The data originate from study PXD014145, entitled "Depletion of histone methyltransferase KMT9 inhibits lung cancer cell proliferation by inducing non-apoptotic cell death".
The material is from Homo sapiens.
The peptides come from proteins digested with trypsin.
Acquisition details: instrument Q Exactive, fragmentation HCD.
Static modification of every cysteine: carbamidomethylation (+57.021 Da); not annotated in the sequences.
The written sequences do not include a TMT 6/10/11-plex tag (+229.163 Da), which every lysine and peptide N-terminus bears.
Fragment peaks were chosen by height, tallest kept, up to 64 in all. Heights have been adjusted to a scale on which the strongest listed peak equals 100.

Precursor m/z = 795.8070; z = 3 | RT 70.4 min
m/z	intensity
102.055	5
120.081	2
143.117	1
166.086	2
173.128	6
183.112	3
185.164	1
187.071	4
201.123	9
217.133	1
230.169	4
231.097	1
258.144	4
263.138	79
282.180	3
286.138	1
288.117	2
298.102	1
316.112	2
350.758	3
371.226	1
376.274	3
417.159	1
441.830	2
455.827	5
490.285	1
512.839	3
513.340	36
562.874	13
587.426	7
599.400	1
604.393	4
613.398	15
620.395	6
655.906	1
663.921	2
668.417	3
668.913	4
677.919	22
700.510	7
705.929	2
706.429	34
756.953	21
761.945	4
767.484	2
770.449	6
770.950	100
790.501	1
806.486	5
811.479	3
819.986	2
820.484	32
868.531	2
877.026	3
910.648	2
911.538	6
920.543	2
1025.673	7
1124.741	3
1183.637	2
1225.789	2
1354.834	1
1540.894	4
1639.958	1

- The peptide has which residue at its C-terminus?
  F, that is, phenylalanine.

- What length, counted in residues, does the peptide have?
  18 amino acid residues.

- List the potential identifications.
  {"KLPIDVTEGEVISLGLPF": "high, 99%"}

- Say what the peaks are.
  [(102.055, "Imm-E"), (120.081, "Imm-F"), (166.086, "y(1)"), (173.128, "VT-CO internal"), (183.112, "VT-H2O internal"), (187.071, "EG internal"), (201.123, "VT internal"), (230.169, "intact tag"), (231.097, "TE internal"), (258.144, "SLG internal"), (263.138, "y(2)"), (286.138, "GEV internal"), (288.117, "TEG internal"), (298.102, "EGE-H2O internal"), (316.112, "EGE internal"), (350.758, "b(2) 2+"), (371.226, "ISLG internal"), (417.159, "TEGE internal"), (455.827, "b(4) 2+"), (513.340, "b(5) 2+"), (562.874, "b(6) 2+"), (587.426, "b(1)"), (604.393, "b(7)-H2O 2+"), (613.398, "b(7) 2+"), (668.913, "b(8)-H2O 2+"), (677.919, "b(8) 2+"), (700.510, "b(2)"), (706.429, "b(9) 2+"), (761.945, "b(10)-H2O 2+"), (770.950, "b(10) 2+"), (811.479, "b(11)-H2O 2+"), (820.484, "b(11) 2+"), (877.026, "b(12) 2+"), (910.648, "b(4)"), (911.538, "b(13)-H2O 2+"), (920.543, "b(13) 2+"), (1025.673, "b(5)"), (1124.741, "b(6)"), (1225.789, "b(7)"), (1354.834, "b(8)"), (1540.894, "b(10)"), (1639.958, "b(11)")]

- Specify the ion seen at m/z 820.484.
  The peak at m/z 820.484 is the ion b(11) 2+, which here means the first 11 residues (KLPIDVTEGEV), charge 2+.